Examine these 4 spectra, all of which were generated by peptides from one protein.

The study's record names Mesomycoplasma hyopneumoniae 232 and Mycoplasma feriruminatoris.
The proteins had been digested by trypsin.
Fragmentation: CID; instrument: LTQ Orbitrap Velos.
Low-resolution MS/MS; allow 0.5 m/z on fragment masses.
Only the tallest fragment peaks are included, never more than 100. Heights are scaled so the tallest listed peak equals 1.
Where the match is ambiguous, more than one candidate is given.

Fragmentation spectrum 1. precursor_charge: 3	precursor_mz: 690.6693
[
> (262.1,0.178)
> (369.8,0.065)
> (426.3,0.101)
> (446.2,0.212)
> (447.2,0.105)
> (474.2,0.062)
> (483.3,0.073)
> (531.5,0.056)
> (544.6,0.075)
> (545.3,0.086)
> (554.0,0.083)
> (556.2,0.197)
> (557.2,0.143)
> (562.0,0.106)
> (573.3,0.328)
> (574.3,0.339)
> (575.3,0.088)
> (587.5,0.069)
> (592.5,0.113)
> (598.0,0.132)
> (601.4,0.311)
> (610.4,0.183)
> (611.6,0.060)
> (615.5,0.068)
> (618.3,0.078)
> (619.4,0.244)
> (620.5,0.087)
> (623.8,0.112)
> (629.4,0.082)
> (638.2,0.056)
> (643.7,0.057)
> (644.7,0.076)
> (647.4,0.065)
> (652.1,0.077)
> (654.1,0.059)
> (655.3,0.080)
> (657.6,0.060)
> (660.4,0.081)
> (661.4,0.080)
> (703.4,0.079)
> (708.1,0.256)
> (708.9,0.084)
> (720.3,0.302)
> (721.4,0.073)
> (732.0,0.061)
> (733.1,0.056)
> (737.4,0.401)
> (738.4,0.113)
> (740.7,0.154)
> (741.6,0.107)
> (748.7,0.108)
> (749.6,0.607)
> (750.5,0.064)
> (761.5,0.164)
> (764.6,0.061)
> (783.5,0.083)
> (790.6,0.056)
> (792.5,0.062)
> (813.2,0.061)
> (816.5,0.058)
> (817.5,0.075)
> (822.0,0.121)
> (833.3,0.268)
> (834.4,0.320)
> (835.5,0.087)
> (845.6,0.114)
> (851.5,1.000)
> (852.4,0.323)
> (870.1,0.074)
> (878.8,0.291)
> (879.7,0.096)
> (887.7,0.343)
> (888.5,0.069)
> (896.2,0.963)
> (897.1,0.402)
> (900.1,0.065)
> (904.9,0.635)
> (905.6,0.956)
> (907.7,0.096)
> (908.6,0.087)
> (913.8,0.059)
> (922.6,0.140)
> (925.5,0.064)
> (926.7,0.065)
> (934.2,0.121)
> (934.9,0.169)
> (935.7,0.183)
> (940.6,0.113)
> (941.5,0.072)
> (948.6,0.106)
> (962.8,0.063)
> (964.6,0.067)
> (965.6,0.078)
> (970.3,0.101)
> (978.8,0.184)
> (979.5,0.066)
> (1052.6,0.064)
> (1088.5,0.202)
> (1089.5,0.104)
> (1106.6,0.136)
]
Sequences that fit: {"FNPDVFLDGTINYQNQGK": "confident"}
Annotated peaks: b2 (262.1) | y7++ (426.3) | y4 or a4 (446.2) | b4 (474.2) | b10++ (554.0) | b5-NH3 or y5-H2O (556.2) | y10++ (562.0) | b5 (573.3) | y5 (574.3) | y5 M+1 (575.3) | b11-H2O++ (601.4) | b11++ or y11-H2O++ (610.4) | y11++ (619.4) | b6 (720.3) | b6 M+1 (721.4) | y6 (737.4) | y6 M+1 (738.4) | y13++ (749.6) | b7 or y7-H2O (833.3) | y7-NH3 (834.4) | y7-NH3 M+1 (835.5) | y7 (851.5) | y7 M+1 (852.4) | y16++ (904.9) | b16++ (934.2) | b8 (948.6) | y8 (964.6) | b10-H2O (1088.5) | b10-H2O M+1 (1089.5) | b10 (1106.6)

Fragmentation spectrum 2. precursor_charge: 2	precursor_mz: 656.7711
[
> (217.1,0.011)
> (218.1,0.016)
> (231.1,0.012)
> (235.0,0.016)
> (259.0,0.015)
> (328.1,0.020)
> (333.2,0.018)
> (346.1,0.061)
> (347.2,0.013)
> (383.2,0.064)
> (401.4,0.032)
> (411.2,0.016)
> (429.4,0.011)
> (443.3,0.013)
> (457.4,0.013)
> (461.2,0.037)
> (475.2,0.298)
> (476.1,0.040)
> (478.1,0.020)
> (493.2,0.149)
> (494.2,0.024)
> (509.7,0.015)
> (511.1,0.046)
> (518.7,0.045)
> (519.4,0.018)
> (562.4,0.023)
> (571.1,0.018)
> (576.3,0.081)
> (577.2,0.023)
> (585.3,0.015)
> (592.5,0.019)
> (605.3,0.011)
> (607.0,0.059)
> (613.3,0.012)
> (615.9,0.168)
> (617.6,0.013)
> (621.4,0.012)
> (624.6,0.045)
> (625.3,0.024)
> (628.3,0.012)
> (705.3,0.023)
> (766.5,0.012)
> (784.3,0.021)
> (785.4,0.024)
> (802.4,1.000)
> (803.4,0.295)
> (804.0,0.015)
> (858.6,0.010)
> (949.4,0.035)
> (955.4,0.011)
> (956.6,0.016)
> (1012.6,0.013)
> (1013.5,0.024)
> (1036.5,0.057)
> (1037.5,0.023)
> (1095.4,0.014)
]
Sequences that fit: {"EFSM[Oxidation]PEDQDAK": "confident"}
Annotated peaks: b3-H2O (346.1) | y4 (461.2) | y8++ (475.2) | b4-H2O (493.2) | b4 (511.1) | y9++ (518.7) | y5 (576.3) | y5 M+1 (577.2) | y6 (705.3) | y7-H2O (784.3) | y7-NH3 (785.4) | y7 (802.4) | y7 M+1 (803.4) | y8 (949.4) | y9 (1036.5) | y9 M+1 (1037.5)

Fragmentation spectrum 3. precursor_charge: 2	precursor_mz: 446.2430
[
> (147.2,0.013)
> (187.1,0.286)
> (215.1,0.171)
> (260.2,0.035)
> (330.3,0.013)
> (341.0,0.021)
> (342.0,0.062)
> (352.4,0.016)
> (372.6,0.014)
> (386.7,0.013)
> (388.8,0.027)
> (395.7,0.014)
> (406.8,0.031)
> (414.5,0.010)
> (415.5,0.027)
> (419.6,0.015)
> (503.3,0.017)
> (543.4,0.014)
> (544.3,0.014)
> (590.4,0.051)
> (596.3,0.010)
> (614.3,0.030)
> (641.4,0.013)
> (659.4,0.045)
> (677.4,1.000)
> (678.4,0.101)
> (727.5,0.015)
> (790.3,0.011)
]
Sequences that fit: {"TLSSNEIK": "confident"}
Annotated peaks: y1 (147.2) | a2 (187.1) | b2 (215.1) | y2 (260.2) | y5 (590.4) | b6-H2O (614.3) | y6-H2O (659.4) | y6 (677.4) | y6 M+1 (678.4)

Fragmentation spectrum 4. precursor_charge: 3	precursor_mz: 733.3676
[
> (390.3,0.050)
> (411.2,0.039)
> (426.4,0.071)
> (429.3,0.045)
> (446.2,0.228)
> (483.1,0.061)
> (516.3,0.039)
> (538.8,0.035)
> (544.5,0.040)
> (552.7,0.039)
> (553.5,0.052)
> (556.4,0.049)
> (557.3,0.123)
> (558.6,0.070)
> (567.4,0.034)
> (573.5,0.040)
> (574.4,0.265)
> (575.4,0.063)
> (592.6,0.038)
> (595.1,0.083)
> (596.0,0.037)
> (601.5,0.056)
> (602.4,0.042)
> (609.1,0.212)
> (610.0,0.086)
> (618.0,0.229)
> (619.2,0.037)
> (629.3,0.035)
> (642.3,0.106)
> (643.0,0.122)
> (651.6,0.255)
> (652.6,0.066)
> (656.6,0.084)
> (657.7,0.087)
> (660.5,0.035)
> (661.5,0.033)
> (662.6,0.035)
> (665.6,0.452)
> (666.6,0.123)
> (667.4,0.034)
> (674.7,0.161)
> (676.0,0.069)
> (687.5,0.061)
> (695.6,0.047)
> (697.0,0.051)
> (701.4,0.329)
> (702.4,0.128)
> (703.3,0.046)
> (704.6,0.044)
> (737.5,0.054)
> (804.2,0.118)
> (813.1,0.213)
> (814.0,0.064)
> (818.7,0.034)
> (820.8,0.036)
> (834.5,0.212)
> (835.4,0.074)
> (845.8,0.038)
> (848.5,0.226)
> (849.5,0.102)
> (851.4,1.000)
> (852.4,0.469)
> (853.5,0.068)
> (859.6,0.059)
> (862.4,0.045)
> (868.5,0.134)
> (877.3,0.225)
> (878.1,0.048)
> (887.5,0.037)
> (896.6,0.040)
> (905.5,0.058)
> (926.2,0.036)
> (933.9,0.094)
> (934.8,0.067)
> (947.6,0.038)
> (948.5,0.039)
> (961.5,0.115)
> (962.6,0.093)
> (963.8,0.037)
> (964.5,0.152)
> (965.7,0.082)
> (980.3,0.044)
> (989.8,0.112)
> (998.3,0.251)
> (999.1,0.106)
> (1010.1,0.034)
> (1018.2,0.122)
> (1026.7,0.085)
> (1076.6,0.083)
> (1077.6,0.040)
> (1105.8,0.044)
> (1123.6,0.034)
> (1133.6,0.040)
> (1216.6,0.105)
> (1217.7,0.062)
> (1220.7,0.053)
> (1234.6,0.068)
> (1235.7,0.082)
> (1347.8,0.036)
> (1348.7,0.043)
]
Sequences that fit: {"KFNPDVFLDGTINYQNQGK": "confident"}
Annotated peaks: b3 (390.3) | y4 (446.2) | b9++ (538.8) | y5-NH3 (557.3) | b10++ (567.4) | y5 (574.4) | y5 M+1 (575.4) | b11-H2O++ (609.1) | b11++ (618.0) | b12-H2O++ (665.6) | b12++ (674.7) | y12++ (676.0) | b6 (701.4) | b6 M+1 (702.4) | y6 (737.5) | b14++ (813.1) | y7-NH3 (834.5) | y7-NH3 M+1 (835.4) | b7 (848.5) | b7 M+1 (849.5) | y7 (851.4) | y7 M+1 (852.4) | b15++ (877.3) | b16++ (933.9) | b8 (961.5) | y8 (964.5) | y8 M+1 (965.7) | b17++ (998.3) | b18++ or y18-H2O++ (1026.7) | b9 (1076.6) | b9 M+1 (1077.6) | b10 (1133.6) | b11-H2O (1216.6) | b11-H2O M+1 (1217.7) | b11 (1234.6) | b12 (1347.8)

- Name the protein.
  Protein p102 (P102, Q601M0, Mesomycoplasma hyopneumoniae).

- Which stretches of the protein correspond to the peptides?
  EFSMPEDQDAK (442-452), TLSSNEIK (453-460), KFNPDVFLDGTINYQNQGK (670-688), FNPDVFLDGTINYQNQGK (671-688).

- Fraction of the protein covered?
  They account for 38 of the protein's 904 residues (4%).